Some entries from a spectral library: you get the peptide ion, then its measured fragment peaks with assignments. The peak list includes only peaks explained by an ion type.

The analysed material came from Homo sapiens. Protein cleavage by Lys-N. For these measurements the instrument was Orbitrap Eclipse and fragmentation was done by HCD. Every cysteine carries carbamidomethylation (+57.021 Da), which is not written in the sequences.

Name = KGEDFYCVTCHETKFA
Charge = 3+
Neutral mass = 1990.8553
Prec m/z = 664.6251
# mz, Height, Annotation
120.080, 100, F immonium
133.043, 31, C(cam) immonium
136.075, 29, Y immonium
186.123, 6, b2
230.150, 11, TK internal
237.123, 29, y2
267.109, 8, HE internal
302.097, 10, GED internal
430.188, 12, b4
496.249, 8, HETK internal
528.187, 16, TCHE internal
577.264, 16, b5
699.797, 7, y11-17(2+)
723.299, 7, b6-17
732.365, 9, y6
740.322, 32, b6
763.805, 21, b12(2+)
805.826, 7, b13-17(2+)
814.334, 19, b13(2+)
878.374, 13, b14(2+)
892.388, 10, y7
900.360, 19, b7
993.445, 18, y8
999.408, 12, b8
1260.497, 11, b10
P(correct): 99%

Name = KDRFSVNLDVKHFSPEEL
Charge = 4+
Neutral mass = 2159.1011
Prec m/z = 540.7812
# mz, Height, Annotation
120.080, 46, F immonium
132.102, 100, y1
227.102, 33, b2-17
243.133, 52, y2-18
356.143, 22, PEE internal
415.710, 20, b7-17(2+)
424.225, 16, b7(2+)
480.763, 12, b8(2+)
538.279, 39, b9(2+)
558.627, 18, b14(3+)
558.963, 21, b14(3+) M+1
590.984, 11, b15(3+)
591.319, 14, b15(3+) M+1
633.990, 16, b16(3+)
634.329, 32, b5
711.388, 16, b12-18(2+)
711.880, 26, b12-17(2+)
716.377, 12, b6-17
733.398, 13, b6
828.433, 13, b14-18(2+)
828.935, 21, b14-17(2+)
837.437, 33, b14(2+)
847.445, 18, b7
1075.563, 14, b9
P(correct): 99%

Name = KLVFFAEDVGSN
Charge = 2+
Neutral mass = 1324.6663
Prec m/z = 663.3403
# mz, Height, Annotation
120.081, 36, F immonium
133.060, 100, y1
202.082, 6, y2-18
203.066, 14, y2-17
220.092, 22, y2
259.103, 18, y3-18
277.114, 13, y3
316.113, 8, AED internal
341.255, 16, b3
394.212, 7, VFF internal
463.180, 7, FAED internal
488.322, 8, b4
607.393, 7, a5
635.390, 15, b5
706.430, 11, b6
835.472, 7, b7
950.497, 51, b8
1049.569, 12, b9
P(correct): 99%